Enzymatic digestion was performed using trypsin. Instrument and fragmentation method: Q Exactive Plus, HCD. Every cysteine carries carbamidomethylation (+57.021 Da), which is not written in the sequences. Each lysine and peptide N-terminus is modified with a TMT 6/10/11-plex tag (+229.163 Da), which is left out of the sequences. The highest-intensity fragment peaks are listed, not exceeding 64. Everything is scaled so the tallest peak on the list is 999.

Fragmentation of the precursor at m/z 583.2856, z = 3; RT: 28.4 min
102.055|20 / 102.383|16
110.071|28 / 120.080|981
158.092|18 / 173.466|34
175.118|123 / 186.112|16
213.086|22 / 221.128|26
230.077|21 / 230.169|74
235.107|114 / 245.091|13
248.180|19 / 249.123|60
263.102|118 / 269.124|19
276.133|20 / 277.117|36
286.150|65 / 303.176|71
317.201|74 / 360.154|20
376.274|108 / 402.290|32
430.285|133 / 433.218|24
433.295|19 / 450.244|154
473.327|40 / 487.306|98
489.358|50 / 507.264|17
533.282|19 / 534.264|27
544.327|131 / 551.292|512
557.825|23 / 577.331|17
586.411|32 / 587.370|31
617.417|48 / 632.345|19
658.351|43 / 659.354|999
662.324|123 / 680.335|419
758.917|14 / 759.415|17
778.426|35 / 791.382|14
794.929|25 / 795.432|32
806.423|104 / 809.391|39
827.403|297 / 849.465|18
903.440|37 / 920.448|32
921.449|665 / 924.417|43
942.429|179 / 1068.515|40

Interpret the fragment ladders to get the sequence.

The 3+ precursor ion, m/z 583.2856, has neutral mass 1746.835 Da.

y ladder, read from the C-terminal end, beginning with water plus a proton (19.018):
y1 175.118: +156.100 = R
y2 303.176: +128.058 = Q
y3 450.244: +147.068 = F
y4 551.292: +101.048 = T
y5 680.335: +129.043 = E
y6 827.403: +147.068 = F
y7 942.429: +115.026 = D
Between the last y ion and the whole peptide (MH+): 805.41 = residues left unassigned

b series from the N-terminal end, starting value H+ (1.007):
b1 317.201: +316.194 = S with the terminal +229.16
b2 430.285: +113.084 = L/I
b3 487.306: +57.021 = G
b4 544.327: +57.021 = G
b5 659.354: +115.027 = D
b6 806.423: +147.069 = F
b7 921.449: +115.026 = D
b8 1068.515: +147.066 = F

The matching peptide is SIGGDFDFETFQR; 1746.842 Da is its calculated mass. These steps cannot tell L from I.

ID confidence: 0.99
Identified fragments: E immonium 102.055, F immonium 120.080, y1-NH3 158.092, y1 175.118, int(TF-CO) 221.128, int(GGD) 230.077, intact tag 230.169, int(DF-CO) 235.107, int(TF) 249.123, int(DF) 263.102, int(FQ) 276.133, int(FE) 277.117, y2-NH3 286.150, y2 303.176, b1 317.201, a2 402.290, b2 430.285, y3-NH3 433.218, y3 450.244, b3 487.306, y4-H2O 533.282, y4-NH3 534.264, b4 544.327, y4 551.292, b5 659.354, y5-H2O 662.324, y5 680.335, a6 778.426, b6 806.423, y6-H2O 809.391, y6 827.403, b7-H2O 903.440, b7 921.449, y7-H2O 924.417, y7 942.429, b8 1068.515